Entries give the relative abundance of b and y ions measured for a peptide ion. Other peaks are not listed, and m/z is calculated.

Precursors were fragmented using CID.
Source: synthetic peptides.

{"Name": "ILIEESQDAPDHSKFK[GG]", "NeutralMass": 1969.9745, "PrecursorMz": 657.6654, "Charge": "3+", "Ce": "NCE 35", "productMz": [227.175, 261.156, 340.259, 380.709, 408.224, 469.302, 486.749, 522.267, 536.319, 579.781, 598.345, 623.351, 643.810, 687.326, 751.847, 760.410, 813.435, 816.368, 872.910, 928.462, 929.453, 972.490, 999.499, 1043.527], "rel_int": [14, 1, 4, 1, 1, 3, 9, 18, 1, 3, 3, 3, 2, 14, 39, 2, 1, 39, 100, 4, 17, 2, 2, 1], "ann": ["b2", "y1", "b3", "y5^2", "y2", "b4", "y7^2", "y8^2", "y3", "y9^2", "b5", "y4", "y10^2", "y11^2", "y12^2", "y5", "b7", "y13^2", "y14^2", "b8", "y15^2", "y7", "b9", "y8"]}

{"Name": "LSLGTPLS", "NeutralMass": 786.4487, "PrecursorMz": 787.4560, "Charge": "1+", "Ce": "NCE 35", "productMz": [314.207, 316.187, 417.234, 472.277, 474.256, 569.329, 587.340, 674.372, 682.413], "rel_int": [2, 100, 10, 52, 9, 24, 43, 5, 49], "ann": ["b3", "y3", "y4", "b5", "y5", "b6", "y6", "y7", "b7"]}

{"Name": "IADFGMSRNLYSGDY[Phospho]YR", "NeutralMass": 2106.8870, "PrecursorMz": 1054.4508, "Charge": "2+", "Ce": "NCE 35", "productMz": [338.182, 504.245, 581.212, 615.745, 635.286, 678.324, 693.796, 696.239, 737.312, 753.260, 802.832, 831.343, 840.292, 878.419, 904.877, 962.390, 992.462, 997.909, 1003.356, 1105.546, 1116.440, 1230.483, 1268.609, 1355.641, 1386.584, 1412.663, 1473.616, 1527.690, 1770.719, 1933.783], "rel_int": [4, 3, 56, 2, 2, 1, 2, 4, 9, 21, 8, 15, 36, 13, 100, 55, 14, 19, 30, 13, 13, 17, 29, 8, 2, 4, 3, 37, 2, 4], "ann": ["y2", "b5", "y3", "y9^2", "b6", "b12^2", "y10^2", "y4", "y11^2", "y5", "y12^2", "y13^2", "y6", "b8", "y14^2", "y15^2", "b9", "y16^2", "y7", "b10", "y8", "y9", "b11", "b12", "y10", "b13", "y11", "b14", "b15", "b16"]}

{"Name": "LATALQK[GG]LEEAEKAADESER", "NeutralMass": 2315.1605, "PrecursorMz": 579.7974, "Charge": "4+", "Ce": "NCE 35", "productMz": [185.128, 286.176, 318.135, 357.213, 391.194, 412.190, 453.220, 455.204, 470.297, 477.293, 492.899, 513.951, 517.741, 520.236, 537.630, 541.814, 553.260, 561.309, 573.611, 598.356, 599.651, 606.335, 616.297, 617.781, 635.263, 642.665, 653.992, 671.676, 677.671, 682.302, 706.300, 711.354, 735.033, 738.844, 770.422, 777.337, 840.494, 841.460, 859.913], "rel_int": [3, 2, 1, 1, 3, 4, 2, 2, 2, 2, 3, 2, 6, 5, 2, 4, 15, 7, 1, 3, 2, 2, 8, 20, 4, 2, 25, 2, 14, 19, 2, 100, 16, 7, 1, 3, 1, 1, 2], "ann": ["b2", "b3", "y5^2", "b4", "y3", "y11^3", "y8^2", "y12^3", "b5", "b8^2", "y13^3", "b13^3", "y9^2", "y4", "b14^3", "b9^2", "y10^2", "b15^3", "y14^3", "b6", "b16^3", "b10^2", "y15^3", "y11^2", "y5", "b17^3", "y16^3", "b18^3", "y17^3", "y12^2", "y6", "y18^3", "y19^3", "y13^2", "b13^2", "y7", "b7", "b15^2", "y14^2"]}

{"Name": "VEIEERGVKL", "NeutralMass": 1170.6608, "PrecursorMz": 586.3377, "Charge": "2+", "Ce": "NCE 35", "productMz": [229.118, 260.197, 342.202, 359.265, 407.209, 416.287, 456.743, 471.245, 472.282, 520.790, 536.803, 572.388, 600.288, 701.430, 756.389, 813.410, 830.473, 912.479, 943.557, 1040.573, 1072.600], "rel_int": [43, 39, 9, 11, 14, 25, 11, 16, 84, 82, 39, 52, 11, 36, 18, 16, 30, 100, 57, 16, 11], "ann": ["b2", "y2", "b3", "y3", "b7^2", "y4", "b8^2", "b4", "y8^2", "b9^2", "y9^2", "y5", "b5", "y6", "b6", "b7", "y7", "b8", "y8", "b9", "y9"]}

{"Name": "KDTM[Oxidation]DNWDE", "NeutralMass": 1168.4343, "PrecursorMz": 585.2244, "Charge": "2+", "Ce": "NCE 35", "productMz": [244.129, 263.087, 345.177, 449.167, 454.184, 492.212, 511.698, 563.210, 607.239, 678.237, 721.282, 825.272, 907.361, 926.320, 1022.388, 1041.347], "rel_int": [3, 29, 2, 14, 13, 9, 100, 16, 8, 7, 19, 3, 63, 5, 78, 4], "ann": ["b2", "y2", "b3", "y3", "b7^2", "b4", "b8^2", "y4", "b5", "y5", "b6", "y6", "b7", "y7", "b8", "y8"]}

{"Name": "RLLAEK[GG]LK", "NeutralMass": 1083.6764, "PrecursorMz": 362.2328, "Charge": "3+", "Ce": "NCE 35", "productMz": [130.602, 147.113, 192.142, 227.660, 251.671, 260.197, 270.192, 292.182, 316.192, 351.711, 383.277, 408.253, 413.251, 454.314, 464.795, 469.793, 502.335, 583.356, 631.377, 702.414], "rel_int": [1, 16, 1, 100, 12, 41, 14, 11, 8, 19, 67, 2, 37, 59, 64, 29, 56, 24, 16, 5], "ann": ["y2^2", "y1", "b3^2", "b4^2", "y3^2", "y2", "b2", "b5^2", "y4^2", "y5^2", "b3", "y6^2", "b6^2", "b4", "y7^2", "b7^2", "y3", "b5", "y4", "y5"]}

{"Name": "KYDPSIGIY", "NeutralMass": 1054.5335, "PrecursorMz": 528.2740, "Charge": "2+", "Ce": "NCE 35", "productMz": [182.081, 292.166, 295.165, 352.187, 352.684, 381.195, 407.193, 437.737, 465.271, 504.245, 591.277, 649.356, 704.361, 761.383, 764.383, 874.467], "rel_int": [40, 3, 4, 10, 2, 6, 15, 44, 4, 2, 4, 15, 25, 22, 3, 100], "ann": ["y1", "b2", "y2", "y3", "b6^2", "b7^2", "b3", "b8^2", "y4", "b4", "b5", "y6", "b6", "b7", "y7", "b8"]}

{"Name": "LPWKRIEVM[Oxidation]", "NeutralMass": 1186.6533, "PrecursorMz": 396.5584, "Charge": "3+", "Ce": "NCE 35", "productMz": [166.053, 211.144, 265.122, 462.277, 489.266, 511.811, 537.792], "rel_int": [3, 2, 1, 3, 15, 15, 100], "ann": ["y1", "b2", "y2", "b7^2", "y7^2", "b8^2", "y8^2"]}

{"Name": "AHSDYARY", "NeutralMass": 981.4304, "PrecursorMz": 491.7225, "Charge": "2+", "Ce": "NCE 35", "productMz": [182.081, 209.103, 296.135, 338.182, 387.674, 401.186, 409.219, 411.162, 456.204, 572.283, 574.226, 645.263, 687.310, 774.342], "rel_int": [1, 53, 6, 2, 1, 15, 5, 8, 39, 13, 3, 2, 21, 100], "ann": ["y1", "b2", "b3", "y2", "y6^2", "b7^2", "y3", "b4", "y7^2", "y4", "b5", "b6", "y5", "y6"]}

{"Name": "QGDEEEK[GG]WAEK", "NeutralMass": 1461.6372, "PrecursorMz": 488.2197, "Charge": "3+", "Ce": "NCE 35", "productMz": [147.113, 267.140, 276.155, 301.114, 347.193, 388.208, 430.157, 452.730, 465.694, 517.251, 533.272, 559.199, 581.772, 594.252, 639.286, 658.773, 667.797, 688.242, 775.410], "rel_int": [8, 5, 17, 2, 47, 47, 7, 25, 15, 13, 100, 7, 15, 6, 9, 17, 14, 16, 8], "ann": ["y1", "y4^2", "y2", "b3", "y3", "y5^2", "b4", "y6^2", "b7^2", "y7^2", "y4", "b5", "y8^2", "b9^2", "y9^2", "b10^2", "y10^2", "b6", "y5"]}